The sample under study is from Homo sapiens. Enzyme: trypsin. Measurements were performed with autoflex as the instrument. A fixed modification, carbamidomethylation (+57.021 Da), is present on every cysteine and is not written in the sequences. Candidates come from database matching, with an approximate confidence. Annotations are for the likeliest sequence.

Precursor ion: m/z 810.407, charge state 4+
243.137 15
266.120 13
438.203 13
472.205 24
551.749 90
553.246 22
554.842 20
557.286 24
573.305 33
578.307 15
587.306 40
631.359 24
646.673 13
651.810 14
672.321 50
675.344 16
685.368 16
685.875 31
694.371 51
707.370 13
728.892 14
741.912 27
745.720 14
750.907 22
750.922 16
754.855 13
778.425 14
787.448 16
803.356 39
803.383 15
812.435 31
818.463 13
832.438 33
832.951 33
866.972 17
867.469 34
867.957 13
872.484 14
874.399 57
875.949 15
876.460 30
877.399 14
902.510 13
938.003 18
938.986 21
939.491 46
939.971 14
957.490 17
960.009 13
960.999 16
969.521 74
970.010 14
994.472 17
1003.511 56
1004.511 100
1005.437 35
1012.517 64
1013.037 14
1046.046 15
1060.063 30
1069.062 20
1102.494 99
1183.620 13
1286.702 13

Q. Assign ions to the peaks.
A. 472.205 = y3, 672.321 = y5, 803.356 = y6, 874.399 = y7, 1005.437 = y8, 1102.494 = y9, 551.749 = y9 2+, 651.810 = y11 2+, 1004.511 = y26 3+, 939.491 = b9, 587.306 = b11 2+, 1286.702 = b12, 694.371 = b13 2+, 750.922 = b14 2+, 832.438 = b15 2+, 875.949 = b16 2+, 1012.517 = b18 2+, 675.344 = b18 3+, 1069.062 = b19 2+, 578.307 = b11-H2O 2+, 685.368 = b13-H2O 2+, 685.875 = b13-NH3 2+, 741.912 = b14-H2O 2+, 866.972 = b16-H2O 2+, 867.469 = b16-NH3 2+, 960.009 = b17-H2O 2+, 1003.511 = b18-H2O 2+, 1060.063 = b19-H2O 2+

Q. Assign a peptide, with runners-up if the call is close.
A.
#1 NIGSNRPLSPHITIYSWSLPMAMSICHR - 0.99